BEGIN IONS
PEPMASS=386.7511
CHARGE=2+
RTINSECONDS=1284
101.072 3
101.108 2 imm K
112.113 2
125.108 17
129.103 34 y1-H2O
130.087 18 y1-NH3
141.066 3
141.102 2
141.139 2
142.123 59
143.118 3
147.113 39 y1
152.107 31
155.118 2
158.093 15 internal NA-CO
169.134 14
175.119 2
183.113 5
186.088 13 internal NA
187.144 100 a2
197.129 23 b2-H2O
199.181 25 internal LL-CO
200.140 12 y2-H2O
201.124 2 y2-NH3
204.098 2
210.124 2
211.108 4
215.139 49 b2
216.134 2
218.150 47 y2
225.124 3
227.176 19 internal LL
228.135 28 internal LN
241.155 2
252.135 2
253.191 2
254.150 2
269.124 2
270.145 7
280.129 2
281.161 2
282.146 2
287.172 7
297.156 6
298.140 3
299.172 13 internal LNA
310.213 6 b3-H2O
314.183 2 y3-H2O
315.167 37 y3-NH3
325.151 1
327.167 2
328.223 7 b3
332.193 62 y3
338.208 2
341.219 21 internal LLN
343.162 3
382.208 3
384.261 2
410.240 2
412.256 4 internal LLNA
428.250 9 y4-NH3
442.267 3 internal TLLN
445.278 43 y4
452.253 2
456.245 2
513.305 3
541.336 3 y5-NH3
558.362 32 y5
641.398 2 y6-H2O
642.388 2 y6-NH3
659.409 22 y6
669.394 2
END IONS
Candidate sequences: {"LTLLNAK": "99%"}
Modifications: none; Calculated mass: 771.4854 Da; Bond coverage: 6 of 6; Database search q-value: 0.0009; Protein: Mimecan (Ogn, Q62000); Residues: 189-195; Measured neutral mass: 771.488 Da

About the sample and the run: Biological source: Mus musculus. Experimental condition: material: plantaris tendon; genotype: wild type; treatment: mechanical overload; time: 14 days overload; extract: 4 M guanidine-HCl soluble fraction. Proteins were proteolysed with trypsin. Measured on Q Exactive.